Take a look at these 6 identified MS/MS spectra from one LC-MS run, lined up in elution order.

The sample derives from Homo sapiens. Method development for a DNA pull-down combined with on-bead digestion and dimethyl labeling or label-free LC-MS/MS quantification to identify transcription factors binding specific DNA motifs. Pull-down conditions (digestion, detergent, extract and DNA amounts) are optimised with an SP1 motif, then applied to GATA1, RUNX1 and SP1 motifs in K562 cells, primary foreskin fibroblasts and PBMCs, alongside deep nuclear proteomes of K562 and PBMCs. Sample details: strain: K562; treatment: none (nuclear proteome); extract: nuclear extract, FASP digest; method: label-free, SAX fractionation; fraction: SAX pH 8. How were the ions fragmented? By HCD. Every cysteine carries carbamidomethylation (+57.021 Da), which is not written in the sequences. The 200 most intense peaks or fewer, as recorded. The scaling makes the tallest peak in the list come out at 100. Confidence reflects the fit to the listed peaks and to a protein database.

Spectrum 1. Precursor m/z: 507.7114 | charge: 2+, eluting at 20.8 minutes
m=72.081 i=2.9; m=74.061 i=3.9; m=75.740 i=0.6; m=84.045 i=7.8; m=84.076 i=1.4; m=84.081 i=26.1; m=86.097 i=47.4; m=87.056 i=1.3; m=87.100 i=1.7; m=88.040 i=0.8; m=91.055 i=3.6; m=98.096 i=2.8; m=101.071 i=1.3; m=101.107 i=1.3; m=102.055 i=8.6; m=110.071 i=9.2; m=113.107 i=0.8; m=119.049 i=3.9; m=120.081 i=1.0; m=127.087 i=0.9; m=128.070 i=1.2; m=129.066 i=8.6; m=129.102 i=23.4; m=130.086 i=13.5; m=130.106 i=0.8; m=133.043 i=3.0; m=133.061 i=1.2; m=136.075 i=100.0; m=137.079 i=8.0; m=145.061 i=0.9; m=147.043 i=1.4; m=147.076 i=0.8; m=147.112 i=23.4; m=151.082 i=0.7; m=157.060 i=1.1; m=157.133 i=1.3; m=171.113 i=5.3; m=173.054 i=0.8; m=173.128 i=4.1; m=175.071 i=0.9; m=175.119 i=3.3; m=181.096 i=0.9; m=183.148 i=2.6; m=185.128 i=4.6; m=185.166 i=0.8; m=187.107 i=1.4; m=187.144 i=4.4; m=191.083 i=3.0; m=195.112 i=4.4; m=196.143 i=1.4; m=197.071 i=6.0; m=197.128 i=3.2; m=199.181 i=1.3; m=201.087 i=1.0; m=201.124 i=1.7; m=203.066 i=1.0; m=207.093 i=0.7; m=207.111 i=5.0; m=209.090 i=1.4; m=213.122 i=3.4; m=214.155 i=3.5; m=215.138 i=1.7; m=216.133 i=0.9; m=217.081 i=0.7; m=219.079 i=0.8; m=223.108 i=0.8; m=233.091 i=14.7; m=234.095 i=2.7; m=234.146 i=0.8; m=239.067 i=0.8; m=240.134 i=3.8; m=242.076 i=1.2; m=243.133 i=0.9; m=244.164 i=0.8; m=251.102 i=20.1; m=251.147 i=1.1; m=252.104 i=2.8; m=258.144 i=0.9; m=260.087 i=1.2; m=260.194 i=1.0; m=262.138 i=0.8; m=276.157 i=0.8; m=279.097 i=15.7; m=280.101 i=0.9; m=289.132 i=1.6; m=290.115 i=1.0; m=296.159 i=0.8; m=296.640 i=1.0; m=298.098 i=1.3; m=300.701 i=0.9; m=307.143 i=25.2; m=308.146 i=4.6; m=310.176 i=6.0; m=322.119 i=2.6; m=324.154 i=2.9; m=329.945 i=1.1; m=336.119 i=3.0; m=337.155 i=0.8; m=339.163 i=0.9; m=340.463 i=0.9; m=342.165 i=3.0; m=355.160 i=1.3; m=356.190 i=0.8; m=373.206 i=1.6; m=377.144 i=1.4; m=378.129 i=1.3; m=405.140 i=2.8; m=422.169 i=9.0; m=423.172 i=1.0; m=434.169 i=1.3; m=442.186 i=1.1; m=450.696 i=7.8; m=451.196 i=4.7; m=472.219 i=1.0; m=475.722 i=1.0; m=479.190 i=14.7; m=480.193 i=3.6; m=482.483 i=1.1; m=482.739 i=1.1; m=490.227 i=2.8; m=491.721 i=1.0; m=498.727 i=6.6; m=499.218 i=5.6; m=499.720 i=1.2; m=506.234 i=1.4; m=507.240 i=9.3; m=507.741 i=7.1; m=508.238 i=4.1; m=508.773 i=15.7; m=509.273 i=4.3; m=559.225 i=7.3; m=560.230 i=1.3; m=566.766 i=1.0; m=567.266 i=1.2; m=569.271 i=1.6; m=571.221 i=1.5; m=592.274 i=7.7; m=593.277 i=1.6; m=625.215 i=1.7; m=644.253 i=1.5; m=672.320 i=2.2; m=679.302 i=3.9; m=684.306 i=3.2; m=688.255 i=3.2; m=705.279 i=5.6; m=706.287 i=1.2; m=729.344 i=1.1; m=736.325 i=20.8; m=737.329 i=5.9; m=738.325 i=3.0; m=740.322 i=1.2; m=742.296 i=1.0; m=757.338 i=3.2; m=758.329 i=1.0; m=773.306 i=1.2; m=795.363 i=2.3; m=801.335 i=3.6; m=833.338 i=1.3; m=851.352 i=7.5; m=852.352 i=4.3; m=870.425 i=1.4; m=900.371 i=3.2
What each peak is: 147.112: y1, 307.143: y2, 422.169: y3, 479.190: y4, 592.274: y5, 296.640: y5++, 679.302: y6, 736.325: y7, 851.352: y8, 279.097: b2, 336.119: b3, 129.102: y1-H2O, 130.086: y1-NH3, 289.132: y2-H2O, 290.115: y2-NH3, 833.338: y8-H2O, 405.140: b4-H2O, 251.102: a2, 145.061: int GS, 171.113: int LG, 173.054: int DG, 173.128: int SL-CO, 201.124: int SL, 240.134: int GSL-H2O, 242.076: int DGS-H2O, 258.144: int GSL, 260.087: int DGS, 84.081: imm. K-NH3, 86.097: imm. L/I, 88.040: imm. D, 101.107: imm. K, 133.043: imm. C(cam), 136.075: imm. Y, 87.100: imm. L/I 13C, 130.106: y1-H2O 13C, 137.079: imm. Y 13C, 252.104: a2 13C, 280.101: b2 13C, 308.146: y2 13C, 423.172: y3 13C, 480.193: y4 13C, 593.277: y5 13C, 737.329: y7 13C, 852.352: y8 13C
Possible peptides: {"YDGSLGDCK": "99%"}
Matched intensity: 58%
Cleavages seen: 8 of 8
Measured neutral mass: 1013.408 Da

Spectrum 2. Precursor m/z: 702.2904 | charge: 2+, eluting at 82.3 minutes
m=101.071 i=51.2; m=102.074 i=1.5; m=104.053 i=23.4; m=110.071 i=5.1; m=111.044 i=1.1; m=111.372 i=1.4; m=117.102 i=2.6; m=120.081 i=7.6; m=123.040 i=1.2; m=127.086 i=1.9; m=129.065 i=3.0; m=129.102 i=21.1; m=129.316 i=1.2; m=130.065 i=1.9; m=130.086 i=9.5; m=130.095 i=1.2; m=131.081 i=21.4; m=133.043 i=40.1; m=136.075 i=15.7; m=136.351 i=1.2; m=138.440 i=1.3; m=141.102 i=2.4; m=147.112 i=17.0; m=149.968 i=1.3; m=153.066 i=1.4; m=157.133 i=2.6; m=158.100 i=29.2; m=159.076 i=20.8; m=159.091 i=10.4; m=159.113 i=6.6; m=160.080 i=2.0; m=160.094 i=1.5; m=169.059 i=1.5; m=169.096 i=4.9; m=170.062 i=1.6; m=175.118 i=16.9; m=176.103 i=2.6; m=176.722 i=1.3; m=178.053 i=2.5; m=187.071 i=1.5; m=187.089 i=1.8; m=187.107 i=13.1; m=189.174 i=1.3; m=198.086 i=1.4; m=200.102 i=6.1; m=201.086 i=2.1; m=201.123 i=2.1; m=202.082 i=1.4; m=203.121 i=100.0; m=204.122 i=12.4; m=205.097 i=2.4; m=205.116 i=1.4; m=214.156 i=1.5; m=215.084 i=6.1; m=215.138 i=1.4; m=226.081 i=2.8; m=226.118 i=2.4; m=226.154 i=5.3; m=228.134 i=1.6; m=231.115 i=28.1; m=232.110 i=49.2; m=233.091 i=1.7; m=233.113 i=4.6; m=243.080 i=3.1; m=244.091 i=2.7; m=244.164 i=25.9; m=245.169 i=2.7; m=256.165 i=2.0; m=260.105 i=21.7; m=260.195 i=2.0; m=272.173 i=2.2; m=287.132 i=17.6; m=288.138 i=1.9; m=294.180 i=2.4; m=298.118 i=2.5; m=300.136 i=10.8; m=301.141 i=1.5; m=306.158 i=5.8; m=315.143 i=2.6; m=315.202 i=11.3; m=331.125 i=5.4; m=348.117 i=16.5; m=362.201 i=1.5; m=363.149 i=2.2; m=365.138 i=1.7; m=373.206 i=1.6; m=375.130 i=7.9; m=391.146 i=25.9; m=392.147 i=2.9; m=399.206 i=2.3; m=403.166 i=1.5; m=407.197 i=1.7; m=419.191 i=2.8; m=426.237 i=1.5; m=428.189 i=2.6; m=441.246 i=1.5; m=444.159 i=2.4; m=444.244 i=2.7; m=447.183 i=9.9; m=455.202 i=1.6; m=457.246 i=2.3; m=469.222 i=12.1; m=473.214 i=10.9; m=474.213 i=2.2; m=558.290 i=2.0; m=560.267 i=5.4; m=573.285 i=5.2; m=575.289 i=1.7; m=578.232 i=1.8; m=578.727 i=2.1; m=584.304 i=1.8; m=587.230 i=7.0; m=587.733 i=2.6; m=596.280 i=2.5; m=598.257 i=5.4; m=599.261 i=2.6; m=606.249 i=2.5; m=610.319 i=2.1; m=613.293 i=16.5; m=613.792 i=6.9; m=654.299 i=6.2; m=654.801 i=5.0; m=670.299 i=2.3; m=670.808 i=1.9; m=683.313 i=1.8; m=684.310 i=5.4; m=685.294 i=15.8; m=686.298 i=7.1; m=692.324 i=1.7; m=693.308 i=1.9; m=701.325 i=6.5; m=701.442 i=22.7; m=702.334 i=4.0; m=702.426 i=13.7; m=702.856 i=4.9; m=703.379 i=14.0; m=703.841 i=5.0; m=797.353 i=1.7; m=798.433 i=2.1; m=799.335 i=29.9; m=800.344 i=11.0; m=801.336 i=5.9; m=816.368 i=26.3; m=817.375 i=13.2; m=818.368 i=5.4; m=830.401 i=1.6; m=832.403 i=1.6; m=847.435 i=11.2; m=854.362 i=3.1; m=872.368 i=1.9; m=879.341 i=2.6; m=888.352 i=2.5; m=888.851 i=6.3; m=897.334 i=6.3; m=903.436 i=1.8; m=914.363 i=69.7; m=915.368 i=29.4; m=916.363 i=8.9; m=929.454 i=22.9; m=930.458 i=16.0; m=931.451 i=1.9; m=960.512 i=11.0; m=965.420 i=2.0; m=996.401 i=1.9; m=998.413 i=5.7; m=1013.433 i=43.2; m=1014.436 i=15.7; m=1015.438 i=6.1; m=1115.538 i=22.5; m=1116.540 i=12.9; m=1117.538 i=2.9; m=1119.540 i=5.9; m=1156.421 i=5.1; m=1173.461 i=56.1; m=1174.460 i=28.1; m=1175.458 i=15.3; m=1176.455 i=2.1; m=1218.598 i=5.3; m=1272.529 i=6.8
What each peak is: 175.118: y1, 306.158: y2, 469.222: y3, 598.257: y4, 685.294: y5, 799.335: y6, 914.363: y7, 1013.433: y8, 1173.461: y9, 587.230: y9++, 1272.529: y10, 231.115: b2, 391.146: b3, 897.334: y7-NH3, 996.401: y8-NH3, 578.232: y9-H2O++, 578.727: y9-NH3++, 203.121: a2, 363.149: a3, 202.082: int NS, 232.110: int VC-CO, 260.105: int VC, 331.125: int NSE, 375.130: int CVD, 104.053: imm. M, 133.043: imm. C(cam), 136.075: imm. Y, 204.122: a2 13C, 233.113: int VC-CO 13C, 392.147: b3 13C, 587.733: y9++ 13C, 599.261: y4 13C, 686.298: y5 13C, 800.344: y6 13C, 915.368: y7 13C, 1014.436: y8 13C, 1015.438: y8 13C2, 1174.460: y9 13C, 1175.458: y9 13C2, 1176.455: y9 13C3
Possible peptides: {"MVCVDNSEYMR": "99%"}
Matched intensity: 48%
Cleavages seen: 10 of 10
Measured neutral mass: 1402.566 Da

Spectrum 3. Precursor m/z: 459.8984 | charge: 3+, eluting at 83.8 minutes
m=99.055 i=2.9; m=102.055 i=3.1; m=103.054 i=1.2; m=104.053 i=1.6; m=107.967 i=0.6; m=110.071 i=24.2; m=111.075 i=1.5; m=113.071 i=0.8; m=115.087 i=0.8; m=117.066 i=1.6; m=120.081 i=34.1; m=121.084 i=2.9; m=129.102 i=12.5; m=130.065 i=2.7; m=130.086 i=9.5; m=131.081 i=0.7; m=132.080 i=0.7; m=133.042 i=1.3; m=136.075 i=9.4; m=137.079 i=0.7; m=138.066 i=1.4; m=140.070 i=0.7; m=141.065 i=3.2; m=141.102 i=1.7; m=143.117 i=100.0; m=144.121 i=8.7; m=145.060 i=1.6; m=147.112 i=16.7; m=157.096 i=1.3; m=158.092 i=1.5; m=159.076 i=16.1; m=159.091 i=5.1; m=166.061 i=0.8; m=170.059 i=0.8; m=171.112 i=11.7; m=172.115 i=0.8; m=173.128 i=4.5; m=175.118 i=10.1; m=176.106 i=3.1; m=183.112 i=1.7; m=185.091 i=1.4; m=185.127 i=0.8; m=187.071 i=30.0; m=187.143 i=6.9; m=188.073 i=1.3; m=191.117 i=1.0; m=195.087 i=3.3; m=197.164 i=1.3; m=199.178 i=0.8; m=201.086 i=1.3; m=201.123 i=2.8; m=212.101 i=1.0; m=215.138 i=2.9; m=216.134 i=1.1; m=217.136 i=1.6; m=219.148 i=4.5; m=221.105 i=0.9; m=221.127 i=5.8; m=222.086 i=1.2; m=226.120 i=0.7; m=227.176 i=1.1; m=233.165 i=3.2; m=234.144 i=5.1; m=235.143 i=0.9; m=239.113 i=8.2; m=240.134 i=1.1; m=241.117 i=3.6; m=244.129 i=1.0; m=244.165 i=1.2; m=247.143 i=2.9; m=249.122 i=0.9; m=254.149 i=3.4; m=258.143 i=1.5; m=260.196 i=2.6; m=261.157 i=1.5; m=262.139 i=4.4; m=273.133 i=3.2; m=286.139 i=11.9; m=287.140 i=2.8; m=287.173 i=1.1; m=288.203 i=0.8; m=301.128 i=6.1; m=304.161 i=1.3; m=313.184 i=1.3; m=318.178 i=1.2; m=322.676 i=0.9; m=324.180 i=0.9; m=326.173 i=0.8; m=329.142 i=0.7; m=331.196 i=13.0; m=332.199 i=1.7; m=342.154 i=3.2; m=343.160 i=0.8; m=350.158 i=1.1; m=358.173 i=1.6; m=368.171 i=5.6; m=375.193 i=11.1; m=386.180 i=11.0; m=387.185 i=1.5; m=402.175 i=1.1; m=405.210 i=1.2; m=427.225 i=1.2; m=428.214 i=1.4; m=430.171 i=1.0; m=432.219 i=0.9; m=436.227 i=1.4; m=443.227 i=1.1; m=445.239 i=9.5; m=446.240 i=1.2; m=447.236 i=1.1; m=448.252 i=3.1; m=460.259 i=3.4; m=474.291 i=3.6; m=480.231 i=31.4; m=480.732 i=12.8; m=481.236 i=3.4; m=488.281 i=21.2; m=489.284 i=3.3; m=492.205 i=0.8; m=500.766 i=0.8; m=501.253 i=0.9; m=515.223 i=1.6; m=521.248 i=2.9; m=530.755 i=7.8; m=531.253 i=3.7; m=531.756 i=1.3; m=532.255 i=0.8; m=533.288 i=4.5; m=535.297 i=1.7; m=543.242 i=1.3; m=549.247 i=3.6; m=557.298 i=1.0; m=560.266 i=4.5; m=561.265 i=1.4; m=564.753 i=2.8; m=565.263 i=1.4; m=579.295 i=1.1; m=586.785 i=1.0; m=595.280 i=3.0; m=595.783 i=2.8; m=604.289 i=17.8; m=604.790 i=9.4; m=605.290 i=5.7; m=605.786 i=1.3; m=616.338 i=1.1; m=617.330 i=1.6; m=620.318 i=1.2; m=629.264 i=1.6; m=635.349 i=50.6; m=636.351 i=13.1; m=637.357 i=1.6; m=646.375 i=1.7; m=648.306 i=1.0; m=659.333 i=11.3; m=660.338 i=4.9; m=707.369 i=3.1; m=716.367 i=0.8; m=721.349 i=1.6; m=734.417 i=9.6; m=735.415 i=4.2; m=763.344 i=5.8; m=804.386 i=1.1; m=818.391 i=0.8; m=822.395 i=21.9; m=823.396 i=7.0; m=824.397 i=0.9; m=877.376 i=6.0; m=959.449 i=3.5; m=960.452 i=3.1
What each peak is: 147.112: y1, 234.144: y2, 331.196: y3, 445.239: y4, 560.266: y5, 659.333: y6, 822.395: y7, 959.449: y8, 480.231: y8++, 530.755: y9++, 604.289: y10++, 171.112: b2, 318.178: b3, 129.102: y1-H2O, 130.086: y1-NH3, 216.134: y2-H2O, 313.184: y3-H2O, 157.096: y3-H2O++, 427.225: y4-H2O, 428.214: y4-NH3, 543.242: y5-NH3, 804.386: y7-H2O, 595.280: y10-H2O++, 143.117: a2, 185.091: int PS, 212.101: int NP, 221.127: int FT-CO, 233.165: int LF-CO, 239.113: int TH, 249.122: int FT, 261.157: int LF, 273.133: int HY-CO, 301.128: int HY, 329.142: int VDN, 368.171: int FTH-H2O, 386.180: int FTH, 402.175: int THY, 492.205: int YVDN, 515.223: int HYVD, 549.247: int FTHY, 110.071: imm. H, 120.081: imm. F, 136.075: imm. Y, 111.075: imm. H 13C, 121.084: imm. F 13C, 137.079: imm. Y 13C, 144.121: a2 13C, 172.115: b2 13C, 332.199: y3 13C, 387.185: int FTH 13C, 446.240: y4 13C, 480.732: y8++ 13C, 481.236: y8++ 13C2, 531.253: y9++ 13C, 531.756: y9++ 13C2, 532.255: y9++ 13C3, 561.265: y5 13C, 595.783: y10-H2O++ 13C, 604.790: y10++ 13C, 605.290: y10++ 13C2, 605.786: y10++ 13C3, 660.338: y6 13C, 823.396: y7 13C, 824.397: y7 13C2, 960.452: y8 13C
Possible peptides: {"GLFTHYVDNPSK": "99%"}
Matched intensity: 58%
Cleavages seen: 10 of 11
Measured neutral mass: 1376.673 Da

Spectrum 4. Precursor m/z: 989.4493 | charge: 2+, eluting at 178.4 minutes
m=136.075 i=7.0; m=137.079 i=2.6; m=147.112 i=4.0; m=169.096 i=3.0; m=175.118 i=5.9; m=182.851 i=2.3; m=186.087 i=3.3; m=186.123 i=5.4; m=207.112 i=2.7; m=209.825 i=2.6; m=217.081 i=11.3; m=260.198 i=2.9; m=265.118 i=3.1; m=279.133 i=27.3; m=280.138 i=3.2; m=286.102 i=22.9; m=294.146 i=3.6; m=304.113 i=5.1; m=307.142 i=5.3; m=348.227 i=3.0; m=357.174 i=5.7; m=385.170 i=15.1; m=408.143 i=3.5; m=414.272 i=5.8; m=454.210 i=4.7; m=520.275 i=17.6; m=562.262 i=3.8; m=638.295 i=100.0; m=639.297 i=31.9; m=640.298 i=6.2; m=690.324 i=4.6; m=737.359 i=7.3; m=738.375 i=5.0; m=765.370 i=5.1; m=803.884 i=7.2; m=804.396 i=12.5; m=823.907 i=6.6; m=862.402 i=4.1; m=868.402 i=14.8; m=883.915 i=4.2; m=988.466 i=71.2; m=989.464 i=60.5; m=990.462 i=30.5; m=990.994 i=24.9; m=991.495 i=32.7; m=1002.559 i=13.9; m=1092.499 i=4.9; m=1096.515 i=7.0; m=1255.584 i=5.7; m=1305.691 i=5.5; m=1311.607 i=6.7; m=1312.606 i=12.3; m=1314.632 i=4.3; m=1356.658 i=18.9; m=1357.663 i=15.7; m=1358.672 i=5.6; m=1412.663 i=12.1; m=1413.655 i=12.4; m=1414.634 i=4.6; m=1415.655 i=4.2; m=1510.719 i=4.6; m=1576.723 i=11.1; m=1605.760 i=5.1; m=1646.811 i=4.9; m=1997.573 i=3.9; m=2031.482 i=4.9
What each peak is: 147.112: y1, 307.142: y2, 454.210: y3, 638.295: y5, 737.359: y6, 868.402: y7, 1096.515: y9, 1311.607: y12, 217.081: b2, 304.113: b3, 286.102: b3-H2O, 385.170: b4-H2O, 265.118: int YT, 136.075: imm. Y, 639.297: y5 13C, 640.298: y5 13C2
Possible peptides: {"TDSVYTGGTEVMVPSFCK": "99%"}
Matched intensity: 32%
Cleavages seen: 10 of 17
Measured neutral mass: 1976.884 Da

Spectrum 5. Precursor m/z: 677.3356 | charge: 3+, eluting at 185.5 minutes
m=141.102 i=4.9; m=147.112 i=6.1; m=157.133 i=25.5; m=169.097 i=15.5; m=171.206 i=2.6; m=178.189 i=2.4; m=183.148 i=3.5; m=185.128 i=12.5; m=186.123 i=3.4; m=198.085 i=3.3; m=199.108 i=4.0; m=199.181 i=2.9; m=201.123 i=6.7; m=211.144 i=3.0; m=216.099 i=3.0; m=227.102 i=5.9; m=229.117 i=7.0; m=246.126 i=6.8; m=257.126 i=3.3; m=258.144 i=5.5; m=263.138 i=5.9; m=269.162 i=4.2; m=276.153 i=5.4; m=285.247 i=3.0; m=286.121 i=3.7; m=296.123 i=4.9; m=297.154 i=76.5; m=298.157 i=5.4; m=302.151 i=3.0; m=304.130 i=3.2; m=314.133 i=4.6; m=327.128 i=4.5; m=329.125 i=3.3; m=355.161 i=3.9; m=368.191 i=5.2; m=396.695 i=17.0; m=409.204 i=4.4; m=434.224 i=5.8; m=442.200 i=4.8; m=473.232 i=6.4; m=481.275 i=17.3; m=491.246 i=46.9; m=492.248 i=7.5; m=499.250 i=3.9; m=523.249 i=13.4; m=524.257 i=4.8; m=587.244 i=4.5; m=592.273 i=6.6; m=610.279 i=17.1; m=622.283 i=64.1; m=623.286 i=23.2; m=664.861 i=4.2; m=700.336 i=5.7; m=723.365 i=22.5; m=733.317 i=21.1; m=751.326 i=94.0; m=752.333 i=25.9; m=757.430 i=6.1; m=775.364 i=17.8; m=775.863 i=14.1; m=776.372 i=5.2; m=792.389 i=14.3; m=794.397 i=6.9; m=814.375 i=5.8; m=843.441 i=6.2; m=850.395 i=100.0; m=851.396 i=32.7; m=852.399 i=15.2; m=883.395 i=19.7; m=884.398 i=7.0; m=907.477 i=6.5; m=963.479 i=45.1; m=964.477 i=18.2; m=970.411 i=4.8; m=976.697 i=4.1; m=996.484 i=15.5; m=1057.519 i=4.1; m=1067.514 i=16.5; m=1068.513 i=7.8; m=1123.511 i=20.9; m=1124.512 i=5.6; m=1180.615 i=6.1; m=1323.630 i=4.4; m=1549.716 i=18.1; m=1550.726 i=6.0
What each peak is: 147.112: y1, 276.153: y2, 434.224: y4, 491.246: y5, 246.126: y5++, 622.283: y6, 751.326: y7, 850.395: y8, 963.479: y9, 1123.511: y10, 1323.630: y12, 1549.716: y14, 775.364: y14++, 185.128: b2, 481.275: b5, 794.397: b8, 907.477: b9, 1067.514: b10, 258.144: y2-H2O, 473.232: y5-H2O, 733.317: y7-H2O, 610.279: y11-NH3++, 157.133: a2, 141.102: int PA-CO, 169.097: int PA, 183.148: int LP-CO, 198.085: int GGT-H2O, 199.108: int PE-CO, 201.123: int SL, 211.144: int LP, 216.099: int GGT, 227.102: int PE, 229.117: int VE, 296.123: int PES-H2O, 297.154: int PAQ, 314.133: int PES, 355.161: int QPE, 523.249: int PAQPE, 587.244: int PESLC, 298.157: int PAQ 13C, 492.248: y5 13C, 524.257: int PAQPE 13C, 623.286: y6 13C, 752.333: y7 13C, 775.863: y14++ 13C, 776.372: y14++ 13C2, 851.396: y8 13C, 852.399: y8 13C2, 964.477: y9 13C, 1068.513: b10 13C, 1124.512: y10 13C, 1550.726: y14 13C
Possible peptides: {"ALPAQPESLCIVEMGGTEK": "99%"}
Matched intensity: 81%
Cleavages seen: 13 of 18
Measured neutral mass: 2028.985 Da

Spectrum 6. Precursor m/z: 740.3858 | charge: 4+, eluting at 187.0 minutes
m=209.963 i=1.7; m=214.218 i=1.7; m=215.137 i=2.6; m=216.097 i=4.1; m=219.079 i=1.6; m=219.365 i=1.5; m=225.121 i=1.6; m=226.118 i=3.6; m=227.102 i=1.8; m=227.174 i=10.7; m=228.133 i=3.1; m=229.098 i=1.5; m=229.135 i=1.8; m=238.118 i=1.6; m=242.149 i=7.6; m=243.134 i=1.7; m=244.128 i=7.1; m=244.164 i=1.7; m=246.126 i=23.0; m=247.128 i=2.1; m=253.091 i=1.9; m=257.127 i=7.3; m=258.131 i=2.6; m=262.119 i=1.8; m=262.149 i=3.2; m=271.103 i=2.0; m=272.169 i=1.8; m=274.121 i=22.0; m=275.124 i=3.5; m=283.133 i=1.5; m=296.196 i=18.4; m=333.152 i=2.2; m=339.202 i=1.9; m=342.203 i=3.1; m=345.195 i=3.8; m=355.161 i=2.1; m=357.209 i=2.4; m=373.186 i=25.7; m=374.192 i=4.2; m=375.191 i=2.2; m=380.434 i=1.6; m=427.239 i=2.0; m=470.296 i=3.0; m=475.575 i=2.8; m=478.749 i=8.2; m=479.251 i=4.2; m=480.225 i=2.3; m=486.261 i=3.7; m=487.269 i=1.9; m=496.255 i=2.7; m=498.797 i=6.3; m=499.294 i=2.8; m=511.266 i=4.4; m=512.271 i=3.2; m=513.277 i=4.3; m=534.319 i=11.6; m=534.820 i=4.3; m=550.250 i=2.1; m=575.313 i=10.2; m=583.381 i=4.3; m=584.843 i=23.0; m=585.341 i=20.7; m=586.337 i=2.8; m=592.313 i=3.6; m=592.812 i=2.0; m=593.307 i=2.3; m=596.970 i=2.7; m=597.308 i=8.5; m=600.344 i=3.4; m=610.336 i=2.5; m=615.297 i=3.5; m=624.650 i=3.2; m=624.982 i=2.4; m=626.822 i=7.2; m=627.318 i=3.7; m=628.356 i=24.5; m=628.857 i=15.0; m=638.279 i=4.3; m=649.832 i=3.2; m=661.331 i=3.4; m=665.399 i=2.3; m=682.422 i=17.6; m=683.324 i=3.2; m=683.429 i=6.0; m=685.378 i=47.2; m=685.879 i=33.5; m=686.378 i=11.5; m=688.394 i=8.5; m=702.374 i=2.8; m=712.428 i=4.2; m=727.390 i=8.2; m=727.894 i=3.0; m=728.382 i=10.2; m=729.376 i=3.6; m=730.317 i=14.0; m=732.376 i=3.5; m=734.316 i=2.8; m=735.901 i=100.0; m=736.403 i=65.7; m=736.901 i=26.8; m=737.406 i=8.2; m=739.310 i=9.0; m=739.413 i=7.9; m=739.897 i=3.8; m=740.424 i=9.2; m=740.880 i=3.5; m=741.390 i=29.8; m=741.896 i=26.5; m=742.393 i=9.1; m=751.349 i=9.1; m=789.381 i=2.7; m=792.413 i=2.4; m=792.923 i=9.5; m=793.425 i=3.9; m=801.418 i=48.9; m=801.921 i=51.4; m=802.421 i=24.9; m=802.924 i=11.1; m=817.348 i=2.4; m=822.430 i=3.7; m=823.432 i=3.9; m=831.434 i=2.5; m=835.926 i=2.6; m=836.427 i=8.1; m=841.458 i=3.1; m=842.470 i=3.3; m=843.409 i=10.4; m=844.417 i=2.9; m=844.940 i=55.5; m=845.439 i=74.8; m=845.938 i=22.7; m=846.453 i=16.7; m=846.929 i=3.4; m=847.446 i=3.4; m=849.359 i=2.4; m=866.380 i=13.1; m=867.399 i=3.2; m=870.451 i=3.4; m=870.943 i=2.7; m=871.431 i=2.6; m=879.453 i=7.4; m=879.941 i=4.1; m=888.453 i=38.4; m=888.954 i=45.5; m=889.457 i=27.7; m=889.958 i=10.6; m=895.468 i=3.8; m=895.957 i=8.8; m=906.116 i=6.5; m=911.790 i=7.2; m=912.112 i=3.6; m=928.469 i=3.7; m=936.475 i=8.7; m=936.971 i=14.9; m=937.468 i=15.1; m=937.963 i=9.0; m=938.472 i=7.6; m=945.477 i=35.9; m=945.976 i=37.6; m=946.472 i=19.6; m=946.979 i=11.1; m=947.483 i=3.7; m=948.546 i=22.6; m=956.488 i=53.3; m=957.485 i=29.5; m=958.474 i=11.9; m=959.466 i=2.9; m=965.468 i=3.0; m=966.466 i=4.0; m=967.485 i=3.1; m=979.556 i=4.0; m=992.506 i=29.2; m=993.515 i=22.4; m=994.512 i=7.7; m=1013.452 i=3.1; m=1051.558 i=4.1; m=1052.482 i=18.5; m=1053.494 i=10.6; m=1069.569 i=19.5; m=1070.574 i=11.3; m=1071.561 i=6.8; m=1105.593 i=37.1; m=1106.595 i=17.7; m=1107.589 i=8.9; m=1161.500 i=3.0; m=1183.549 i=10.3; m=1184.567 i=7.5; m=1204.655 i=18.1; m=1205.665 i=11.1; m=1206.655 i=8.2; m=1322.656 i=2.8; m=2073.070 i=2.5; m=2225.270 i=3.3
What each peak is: 682.422: y6, 498.797: y9++, 534.319: y10++, 584.843: y11++, 628.356: y12++, 685.378: y13++, 735.901: y14++, 801.418: y15++, 844.940: y16++, 888.453: y17++, 945.477: y18++, 227.174: b2, 342.203: b3, 470.296: b4, 583.381: b5, 712.428: b6, 841.458: b7, 956.488: b8, 478.749: b8++, 1069.569: b9, 592.313: b10++, 665.399: y6-NH3, 979.556: y9-NH3, 727.390: y14-NH3++, 792.413: y15-H2O++, 835.926: y16-H2O++, 836.427: y16-NH3++, 879.453: y17-H2O++, 879.941: y17-NH3++, 936.475: y18-H2O++, 936.971: y18-NH3++, 1051.558: b9-H2O, 626.822: b11-H2O++, 843.409: b15-H2O++, 1052.482: b20-NH3++, 215.137: int TL, 216.097: int TN, 219.079: int SM, 225.121: int LE-H2O, 228.133: int IN, 243.134: int LE, 244.128: int DK, 357.209: int IDK, 479.251: b8++ 13C, 534.820: y10++ 13C, 585.341: y11++ 13C, 592.812: b10++ 13C, 627.318: b11-H2O++ 13C, 628.857: y12++ 13C, 683.429: y6 13C, 685.879: y13++ 13C, 686.378: y13++ 13C2, 727.894: y14-NH3++ 13C, 736.403: y14++ 13C, 736.901: y14++ 13C2, 737.406: y14++ 13C3, 801.921: y15++ 13C, 802.421: y15++ 13C2, 802.924: y15++ 13C3, 845.439: y16++ 13C, 845.938: y16++ 13C2, 888.954: y17++ 13C, 889.457: y17++ 13C2, 889.958: y17++ 13C3, 937.468: y18-NH3++ 13C, 937.963: y18-NH3++ 13C2, 938.472: y18-NH3++ 13C3, 945.976: y18++ 13C, 946.472: y18++ 13C2, 946.979: y18++ 13C3, 957.485: b8 13C, 1070.574: b9 13C
Possible peptides: {"IIDKLEEDINSSMTNSTAASRPPVTLR": "99%"}
Matched intensity: 62%
Cleavages seen: 18 of 26
Measured neutral mass: 2957.514 Da